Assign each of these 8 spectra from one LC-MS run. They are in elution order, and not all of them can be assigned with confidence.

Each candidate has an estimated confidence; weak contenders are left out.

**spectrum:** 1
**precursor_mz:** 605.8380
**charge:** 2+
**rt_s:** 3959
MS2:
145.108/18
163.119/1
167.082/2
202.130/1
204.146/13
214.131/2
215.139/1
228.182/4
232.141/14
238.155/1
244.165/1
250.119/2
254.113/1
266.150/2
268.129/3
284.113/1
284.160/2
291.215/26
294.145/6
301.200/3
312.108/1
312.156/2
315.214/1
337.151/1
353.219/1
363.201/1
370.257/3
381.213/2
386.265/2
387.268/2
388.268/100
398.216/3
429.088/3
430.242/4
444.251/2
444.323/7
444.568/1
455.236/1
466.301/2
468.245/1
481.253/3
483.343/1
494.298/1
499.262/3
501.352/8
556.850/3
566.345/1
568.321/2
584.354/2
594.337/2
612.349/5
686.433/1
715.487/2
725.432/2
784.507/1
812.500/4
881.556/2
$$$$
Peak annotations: intact tag (145.108), a_1 (204.146), int(TL) (215.139), b_1 (232.141), y_1 (291.215), a_2 (301.200), y_2-H2O (370.257), y_2 (388.268), b_3-H3PO4 (398.216), y_3-H2O (483.343), b_4-H3PO4 (499.262), y_3 (501.352), prec-H3PO4++ (556.850), b_5-H3PO4 (612.349), y_5 (715.487), b_6-H3PO4 (725.432), y_6-H3PO4 (784.507), y_7-H3PO4 (881.556)
Leading candidate: [+144.1021]-SPS[+79.9663]TLLPK[+144.1021]
Estimated probability: 60%
Next best: [+144.1021]-S[+79.9663]PSTLLPK[+144.1021] (prob. 35%); [+144.1021]-SPST[+79.9663]LLPK[+144.1021] (prob. 5%)
Species: Homo sapiens | Observed mass: 1209.661 Da

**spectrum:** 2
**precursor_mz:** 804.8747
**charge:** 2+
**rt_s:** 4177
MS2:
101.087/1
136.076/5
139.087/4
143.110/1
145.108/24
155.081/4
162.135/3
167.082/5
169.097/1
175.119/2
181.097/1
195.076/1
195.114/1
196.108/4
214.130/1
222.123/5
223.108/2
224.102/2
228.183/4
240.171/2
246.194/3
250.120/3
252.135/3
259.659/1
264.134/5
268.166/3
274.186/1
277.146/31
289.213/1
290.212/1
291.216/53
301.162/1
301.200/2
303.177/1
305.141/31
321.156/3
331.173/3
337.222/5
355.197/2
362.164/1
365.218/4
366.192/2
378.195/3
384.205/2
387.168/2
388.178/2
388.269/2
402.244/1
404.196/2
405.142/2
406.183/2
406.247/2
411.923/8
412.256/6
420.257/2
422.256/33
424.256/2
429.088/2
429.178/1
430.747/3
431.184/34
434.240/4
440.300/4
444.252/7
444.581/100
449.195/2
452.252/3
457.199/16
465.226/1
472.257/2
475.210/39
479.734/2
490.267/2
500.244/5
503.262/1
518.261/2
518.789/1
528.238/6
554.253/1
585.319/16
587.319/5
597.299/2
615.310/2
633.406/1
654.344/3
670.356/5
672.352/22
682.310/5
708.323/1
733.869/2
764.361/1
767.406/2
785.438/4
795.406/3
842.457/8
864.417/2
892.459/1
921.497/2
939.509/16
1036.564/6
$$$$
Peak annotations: imm Y (136.076), intact tag (145.108), int(PG) (155.081), int(PP) (195.114), int(PPG) (252.135), int(PGL) (268.166), y_1-NH3 (274.186), a_1 (277.146), y_1 (291.216), b_1 (305.141), int(PGLS) (355.197), int(PPGL) (365.218), a_2 (378.195), b_2-H2O (388.178), y_2 (422.256), int(PPGLS) (452.252), b_3-H3PO4 (475.210), int(PGLSY) (518.261), y_8++ (518.789), y_3 (585.319), y_4-H2O (654.344), y_4 (672.352), y_5 (785.438), y_6 (842.457), y_7-H2O (921.497), y_7 (939.509), y_8 (1036.564)
Leading candidate: [+144.1021]-C[+57.0215]TS[+79.9663]PPGLSYMK[+144.1021]
Estimated probability: 98%
Share of listed intensity explained: 50% | Species: Homo sapiens | Observed mass: 1607.735 Da | Order not fixed by the main ion series: T2-S3

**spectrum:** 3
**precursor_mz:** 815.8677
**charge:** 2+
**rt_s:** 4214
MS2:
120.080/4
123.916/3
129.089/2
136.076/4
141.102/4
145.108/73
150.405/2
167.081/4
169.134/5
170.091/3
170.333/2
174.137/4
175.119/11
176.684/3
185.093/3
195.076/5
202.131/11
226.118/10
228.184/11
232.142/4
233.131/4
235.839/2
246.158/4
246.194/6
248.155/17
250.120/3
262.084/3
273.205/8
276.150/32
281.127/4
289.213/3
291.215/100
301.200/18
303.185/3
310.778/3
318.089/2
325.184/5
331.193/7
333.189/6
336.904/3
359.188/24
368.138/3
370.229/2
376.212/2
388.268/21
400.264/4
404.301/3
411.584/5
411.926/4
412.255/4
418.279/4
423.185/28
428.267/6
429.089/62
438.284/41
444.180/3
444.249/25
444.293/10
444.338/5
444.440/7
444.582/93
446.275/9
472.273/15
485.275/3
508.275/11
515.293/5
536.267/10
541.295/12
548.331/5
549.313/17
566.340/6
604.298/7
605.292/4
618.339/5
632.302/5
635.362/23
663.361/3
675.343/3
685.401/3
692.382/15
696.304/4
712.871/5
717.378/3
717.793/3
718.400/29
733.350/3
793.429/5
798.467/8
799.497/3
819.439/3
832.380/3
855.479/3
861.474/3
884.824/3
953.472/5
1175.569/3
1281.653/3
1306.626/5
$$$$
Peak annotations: imm F (120.080), intact tag (145.108), a_1 (248.155), y_1-H2O (273.205), b_1 (276.150), y_1 (291.215), b_2-CH4SO (359.188), b_2 (423.185), y_2 (438.284), b_3-CH4SO (472.273), a_3 (508.275), b_3 (536.267), y_3-H2O (548.331), y_3-NH3 (549.313), y_3 (566.340), b_4-CH4SO (632.302), y_4-H3PO4 (635.362), b_4 (696.304), y_4 (733.350)
Leading candidate: [+144.1021]-MM[+15.9949]LC[+57.0215]TTS[+79.9663]QFK[+144.1021]
Estimated probability: 85%
Next best: [+144.1021]-MM[+15.9949]LC[+57.0215]T[+79.9663]TSQFK[+144.1021] (prob. 10%)
Share of listed intensity explained: 42% | Species: Homo sapiens | Observed mass: 1629.721 Da | Order not fixed by the main ion series: none

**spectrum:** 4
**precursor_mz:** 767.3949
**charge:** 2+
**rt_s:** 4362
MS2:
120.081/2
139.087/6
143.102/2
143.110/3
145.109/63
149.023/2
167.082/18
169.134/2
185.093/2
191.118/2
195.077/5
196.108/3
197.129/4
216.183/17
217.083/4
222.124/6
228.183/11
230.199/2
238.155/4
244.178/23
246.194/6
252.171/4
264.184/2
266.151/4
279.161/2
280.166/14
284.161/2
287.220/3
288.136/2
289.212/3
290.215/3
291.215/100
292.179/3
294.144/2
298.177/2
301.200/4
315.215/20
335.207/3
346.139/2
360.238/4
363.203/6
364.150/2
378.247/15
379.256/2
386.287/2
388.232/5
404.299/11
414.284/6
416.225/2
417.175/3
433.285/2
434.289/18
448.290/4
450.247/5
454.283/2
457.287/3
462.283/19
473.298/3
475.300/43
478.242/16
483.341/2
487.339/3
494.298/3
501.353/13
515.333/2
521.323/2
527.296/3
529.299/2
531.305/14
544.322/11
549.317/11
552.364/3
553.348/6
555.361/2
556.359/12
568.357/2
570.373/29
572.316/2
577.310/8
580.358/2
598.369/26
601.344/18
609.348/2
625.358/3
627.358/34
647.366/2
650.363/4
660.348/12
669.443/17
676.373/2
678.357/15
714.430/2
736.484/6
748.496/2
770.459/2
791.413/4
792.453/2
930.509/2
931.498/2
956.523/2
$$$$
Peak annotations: imm F (120.081), intact tag (145.109), int(PS-H2O) (167.082), int(PS) (185.093), a_1 (216.183), int(SE) (217.083), b_1 (244.178), a_2 (287.220), y_1 (291.215), b_2 (315.215), int(FSE-H2O) (346.139), y_2-H2O (360.238), int(FSE) (364.150), y_2 (378.247), a_3 (434.289), y_3-H2O (457.287), b_3 (462.283), y_3 (475.300), a_4 (521.323), b_4-H2O (531.305), y_4-H3PO4 (544.322), b_4 (549.317), a_5 (650.363), b_5-H2O (660.348), b_5 (678.357)
Leading candidate: [+144.1021]-VAFSEITS[+79.9663]PSK[+144.1021]
Estimated probability: 95%
Next best: [+144.1021]-VAFSEIT[+79.9663]SPSK[+144.1021] (prob. 5%)
Share of listed intensity explained: 52% | Species: Homo sapiens | Observed mass: 1532.775 Da | Order not fixed by the main ion series: I6-S8

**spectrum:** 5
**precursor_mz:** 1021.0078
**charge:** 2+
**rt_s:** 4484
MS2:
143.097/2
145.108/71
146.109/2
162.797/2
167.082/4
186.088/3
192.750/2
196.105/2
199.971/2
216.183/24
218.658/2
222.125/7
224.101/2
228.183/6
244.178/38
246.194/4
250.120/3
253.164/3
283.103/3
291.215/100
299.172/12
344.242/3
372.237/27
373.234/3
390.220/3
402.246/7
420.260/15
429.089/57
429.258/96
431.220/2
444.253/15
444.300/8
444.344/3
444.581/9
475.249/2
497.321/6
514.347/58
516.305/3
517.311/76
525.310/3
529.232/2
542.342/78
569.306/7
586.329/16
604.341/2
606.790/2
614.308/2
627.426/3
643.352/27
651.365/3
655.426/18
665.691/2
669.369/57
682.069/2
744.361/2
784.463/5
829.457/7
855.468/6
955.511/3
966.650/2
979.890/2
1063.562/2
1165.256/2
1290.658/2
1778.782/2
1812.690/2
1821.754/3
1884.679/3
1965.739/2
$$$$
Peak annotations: intact tag (145.108), int(QG) (186.088), a_1 (216.183), b_1 (244.178), y_1 (291.215), int(QGL) (299.172), a_2 (344.242), b_2 (372.237), y_2-H2O (402.246), y_2 (420.260), b_3 (429.258), a_4 (514.347), y_3 (517.311), b_4 (542.342), y_4-H2O (586.329), y_4 (604.341), b_5 (655.426), b_6 (784.463)
Leading candidate: [+144.1021]-VQGLLENGDS[+79.9663]VTSPEK[+144.1021]
Estimated probability: 40%
Next best: [+144.1021]-VQGLLENGDSVTS[+79.9663]PEK[+144.1021] (prob. 35%); [+144.1021]-VQGLLENGDSVT[+79.9663]SPEK[+144.1021] (prob. 20%)
Species: Homo sapiens | Observed mass: 2040.001 Da

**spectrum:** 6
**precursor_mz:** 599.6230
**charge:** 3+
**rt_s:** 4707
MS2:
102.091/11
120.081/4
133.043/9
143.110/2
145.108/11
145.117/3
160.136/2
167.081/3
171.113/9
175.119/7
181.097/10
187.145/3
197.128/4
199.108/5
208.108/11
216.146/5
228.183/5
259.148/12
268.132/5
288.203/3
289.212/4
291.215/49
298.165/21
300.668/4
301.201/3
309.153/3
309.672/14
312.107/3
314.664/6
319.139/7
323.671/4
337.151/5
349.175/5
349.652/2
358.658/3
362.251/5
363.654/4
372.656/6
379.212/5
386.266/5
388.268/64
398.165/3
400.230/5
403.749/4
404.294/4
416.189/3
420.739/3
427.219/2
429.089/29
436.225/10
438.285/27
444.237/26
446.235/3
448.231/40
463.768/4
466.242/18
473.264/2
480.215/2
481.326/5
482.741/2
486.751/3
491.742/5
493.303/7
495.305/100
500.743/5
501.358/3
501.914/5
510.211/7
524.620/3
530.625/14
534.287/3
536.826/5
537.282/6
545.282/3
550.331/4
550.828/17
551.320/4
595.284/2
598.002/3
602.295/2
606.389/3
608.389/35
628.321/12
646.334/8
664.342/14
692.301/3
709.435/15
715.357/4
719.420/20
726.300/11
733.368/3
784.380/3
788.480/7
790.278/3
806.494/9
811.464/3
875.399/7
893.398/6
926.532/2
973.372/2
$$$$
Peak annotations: imm F (120.081), imm C(cam) (133.043), intact tag (145.108), b_1 (216.146), y_1 (291.215), b_2 (379.212), y_6++ (403.749), y_2 (438.285), b_3-H3PO4 (448.231), y_3 (495.305), b_4-H3PO4 (545.282), y_4 (608.389), b_5-H3PO4 (646.334), y_5 (709.435), b_5-H2O (726.300), y_6-H2O (788.480), y_6 (806.494), b_7-H3PO4 (893.398), b_7-H2O (973.372)
Leading candidate: [+144.1021]-AYS[+79.9663]PTC[+57.0215]SPTLGFK[+144.1021]
Estimated probability: 55%
Next best: [+144.1021]-AYSPTC[+57.0215]S[+79.9663]PTLGFK[+144.1021] (prob. 30%); [+144.1021]-AYSPT[+79.9663]C[+57.0215]SPTLGFK[+144.1021] (prob. 10%)
Species: Homo sapiens | Observed mass: 1795.847 Da

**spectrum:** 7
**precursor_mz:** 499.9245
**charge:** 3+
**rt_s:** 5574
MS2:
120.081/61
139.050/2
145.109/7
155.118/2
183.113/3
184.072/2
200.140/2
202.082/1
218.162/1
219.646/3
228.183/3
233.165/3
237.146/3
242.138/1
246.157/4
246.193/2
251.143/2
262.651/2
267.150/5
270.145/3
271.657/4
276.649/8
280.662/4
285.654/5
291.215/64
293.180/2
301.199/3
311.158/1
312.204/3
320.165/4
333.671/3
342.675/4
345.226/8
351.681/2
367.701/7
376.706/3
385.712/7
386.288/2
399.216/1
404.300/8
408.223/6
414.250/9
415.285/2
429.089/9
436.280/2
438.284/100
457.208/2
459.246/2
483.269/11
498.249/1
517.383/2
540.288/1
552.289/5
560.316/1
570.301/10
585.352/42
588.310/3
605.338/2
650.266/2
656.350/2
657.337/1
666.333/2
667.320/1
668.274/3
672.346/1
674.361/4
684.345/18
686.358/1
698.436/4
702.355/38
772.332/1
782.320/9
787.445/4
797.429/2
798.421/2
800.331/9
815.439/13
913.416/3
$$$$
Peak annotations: imm F (120.081), intact tag (145.109), int(SN-H2O) (184.072), int(SN) (202.082), a_1 (218.162), y_2++ (219.646), b_1 (246.157), y_1 (291.215), y_3++ (293.180), b_2 (345.226), b_3-H3PO4 (414.250), y_2 (438.284), y_3 (585.352), b_5-H3PO4 (588.310), b_5-H2O (668.274), y_4 (698.436), b_6-H3PO4 (702.355), a_6 (772.332), b_6-H2O (782.320), b_6 (800.331), b_7-H3PO4 (815.439), b_7 (913.416)
Leading candidate: [+144.1021]-TVS[+79.9663]SSNLFFK[+144.1021]
Estimated probability: 80%
Next best: [+144.1021]-TVSS[+79.9663]SNLFFK[+144.1021] (prob. 15%)
Species: Homo sapiens | Observed mass: 1496.752 Da

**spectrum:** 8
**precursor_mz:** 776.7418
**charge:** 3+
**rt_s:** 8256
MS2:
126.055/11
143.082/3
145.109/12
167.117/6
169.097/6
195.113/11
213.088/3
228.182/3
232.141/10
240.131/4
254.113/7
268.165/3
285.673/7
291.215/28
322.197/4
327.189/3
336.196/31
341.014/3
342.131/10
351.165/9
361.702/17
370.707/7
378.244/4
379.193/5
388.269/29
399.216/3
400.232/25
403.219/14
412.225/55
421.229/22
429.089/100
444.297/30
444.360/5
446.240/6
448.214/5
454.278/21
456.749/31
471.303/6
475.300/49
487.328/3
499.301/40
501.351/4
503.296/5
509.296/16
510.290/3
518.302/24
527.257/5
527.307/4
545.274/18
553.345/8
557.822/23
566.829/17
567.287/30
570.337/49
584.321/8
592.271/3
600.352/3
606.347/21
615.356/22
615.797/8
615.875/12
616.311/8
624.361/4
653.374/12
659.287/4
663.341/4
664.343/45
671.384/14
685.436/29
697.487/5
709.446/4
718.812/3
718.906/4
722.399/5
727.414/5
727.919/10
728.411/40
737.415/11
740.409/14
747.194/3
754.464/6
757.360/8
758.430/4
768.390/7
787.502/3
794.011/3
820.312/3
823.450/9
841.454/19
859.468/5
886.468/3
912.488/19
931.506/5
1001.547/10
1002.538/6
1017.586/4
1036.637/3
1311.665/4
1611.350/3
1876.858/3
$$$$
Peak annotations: intact tag (145.109), b_1 (232.141), int(PAV) (268.165), y_1 (291.215), y_2 (378.244), b_3 (400.232), a_4 (471.303), y_3 (475.300), b_4 (499.301), y_9-H3PO4++ (518.302), y_10-H3PO4++ (566.829), y_9++ (567.287), b_5 (570.337), y_11-H3PO4++ (615.356), b_6-H2O (653.374), y_11++ (664.343), b_6 (671.384), y_5 (685.436), b_7-H2O (740.409), y_6-H3PO4 (754.464), b_8-H2O (841.454), b_8 (859.468), b_9-H2O (912.488), b_10 (1001.547)
Leading candidate: [+144.1021]-SPAVATSTAAPPPPSS[+79.9663]PLPSK[+144.1021]
Estimated probability: 95%
Next best: [+144.1021]-SPAVATSTAAPPPPS[+79.9663]SPLPSK[+144.1021] (prob. 5%)
Share of listed intensity explained: 38% | Species: Homo sapiens | Observed mass: 2327.204 Da | Order not fixed by the main ion series: P2-A3, S7-T8, P13-S16, P17-L18

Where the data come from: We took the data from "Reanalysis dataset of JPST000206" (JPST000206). organism=Homo sapiens. Sample details: strain: HCT116; material: cells; extract: IMAC phosphopeptide enrichment; itraq mix: metastatic clone (116, 117) and non-metastatic parent clone (114, 115). Proteolytic enzyme: trypsin. The mass spectrometer used for acquisition was LTQ Orbitrap Velos.